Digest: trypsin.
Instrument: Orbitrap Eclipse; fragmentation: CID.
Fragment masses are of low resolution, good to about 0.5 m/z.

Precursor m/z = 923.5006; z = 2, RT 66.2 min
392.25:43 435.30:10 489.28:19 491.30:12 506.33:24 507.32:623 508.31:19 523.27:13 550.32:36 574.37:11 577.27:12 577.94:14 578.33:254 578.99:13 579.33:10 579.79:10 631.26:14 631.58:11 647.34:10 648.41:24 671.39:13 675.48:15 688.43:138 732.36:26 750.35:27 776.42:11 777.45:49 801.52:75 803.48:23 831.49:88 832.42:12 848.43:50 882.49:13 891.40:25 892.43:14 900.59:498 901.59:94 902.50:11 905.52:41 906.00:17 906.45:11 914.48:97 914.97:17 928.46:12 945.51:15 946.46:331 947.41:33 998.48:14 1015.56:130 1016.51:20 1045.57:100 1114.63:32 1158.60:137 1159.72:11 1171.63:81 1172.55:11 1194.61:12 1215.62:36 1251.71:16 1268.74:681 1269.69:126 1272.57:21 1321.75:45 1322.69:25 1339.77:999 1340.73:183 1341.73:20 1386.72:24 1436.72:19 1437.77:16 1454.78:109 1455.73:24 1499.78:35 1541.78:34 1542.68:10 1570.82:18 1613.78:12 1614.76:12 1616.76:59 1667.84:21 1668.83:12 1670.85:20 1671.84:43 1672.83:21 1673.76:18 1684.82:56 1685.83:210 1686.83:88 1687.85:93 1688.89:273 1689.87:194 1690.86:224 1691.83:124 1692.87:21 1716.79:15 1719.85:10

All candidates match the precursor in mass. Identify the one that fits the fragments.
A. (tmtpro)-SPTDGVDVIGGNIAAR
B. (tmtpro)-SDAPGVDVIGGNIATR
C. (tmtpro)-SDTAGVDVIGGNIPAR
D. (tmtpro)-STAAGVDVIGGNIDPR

Candidate B: (tmtpro)-SDAPGVDVIGGNIATR. Matches (b and y ions) = 5 for A, 26 for B, 6 for C and 6 for D.

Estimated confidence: 99%
Assigned peaks: y5+ at 574.37; y7+ at 688.43; y8+ at 801.52; y9+ at 900.59; y10+ at 1015.56; y11+ at 1114.63; y12+ at 1171.63; y13+ at 1268.74; y14+ at 1339.77; y15+ at 1454.78; b1+ at 392.25; b2+ at 507.32; b3+ at 578.33; b5+ at 732.36; b6+ at 831.49; b7+ at 946.46; b8+ at 1045.57; b9+ at 1158.60; b10+ at 1215.62; b11+ at 1272.57; b12+ at 1386.72; b13+ at 1499.78; b15+ at 1671.84; y14-H2O+ at 1321.75; a3+ at 550.32; a6+ at 803.48; precursor-H2O++ at 914.48; b2+ 13C at 508.31; b6+ 13C at 832.42; y9+ 13C at 901.59; b7+ 13C at 947.41; y10+ 13C at 1016.51; b9+ 13C at 1159.72; y12+ 13C at 1172.55; y13+ 13C at 1269.69; y14+ 13C at 1340.73; y15+ 13C at 1455.73; b15+ 13C at 1672.83